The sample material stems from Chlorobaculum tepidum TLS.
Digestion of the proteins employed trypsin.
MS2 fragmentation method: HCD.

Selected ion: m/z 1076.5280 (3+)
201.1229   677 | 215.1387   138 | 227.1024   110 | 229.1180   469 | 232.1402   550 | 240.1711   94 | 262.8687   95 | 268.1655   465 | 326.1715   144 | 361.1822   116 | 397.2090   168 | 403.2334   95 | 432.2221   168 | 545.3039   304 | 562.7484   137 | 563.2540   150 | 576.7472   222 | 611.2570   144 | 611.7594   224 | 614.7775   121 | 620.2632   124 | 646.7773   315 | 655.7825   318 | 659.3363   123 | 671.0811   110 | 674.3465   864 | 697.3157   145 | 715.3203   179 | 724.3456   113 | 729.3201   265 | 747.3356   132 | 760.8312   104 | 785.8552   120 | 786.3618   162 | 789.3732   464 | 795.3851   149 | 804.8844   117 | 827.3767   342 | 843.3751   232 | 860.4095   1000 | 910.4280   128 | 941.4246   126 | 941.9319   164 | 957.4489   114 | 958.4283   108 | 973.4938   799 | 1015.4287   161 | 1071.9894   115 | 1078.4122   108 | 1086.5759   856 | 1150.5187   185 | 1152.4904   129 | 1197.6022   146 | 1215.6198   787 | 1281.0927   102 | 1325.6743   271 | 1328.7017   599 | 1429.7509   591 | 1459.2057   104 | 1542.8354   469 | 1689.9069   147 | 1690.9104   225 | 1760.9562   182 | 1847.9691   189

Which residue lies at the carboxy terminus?
Arginine (R).

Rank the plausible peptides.
VEPAVYHM[Oxidation]NEGHSAFLTLELLADELAEGR (0.99)

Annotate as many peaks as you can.
232.1402	y2
361.1822	y3
432.2221	y4
545.3039	y5
674.3465	y6
789.3732	y7
860.4095	y8
973.4938	y9
1086.5759	y10
1215.6198	y11
1328.7017	y12
1429.7509	y13
1542.8354	y14
1689.9069	y15
1760.9562	y16
1847.9691	y17
229.1180	b2
326.1715	b3
397.2090	b4
659.3363	b6
843.3751	b15^2
1197.6022	y11-H2O
760.8312	b14-H2O^2
941.4246	b17-H2O^2
941.9319	b17-NH3^2
201.1229	a2
215.1387	internal-LT
227.1024	internal-EP
268.1655	internal-PAV
715.3203	internal-PAVYHM[Oxidation]
1690.9104	y15 isotope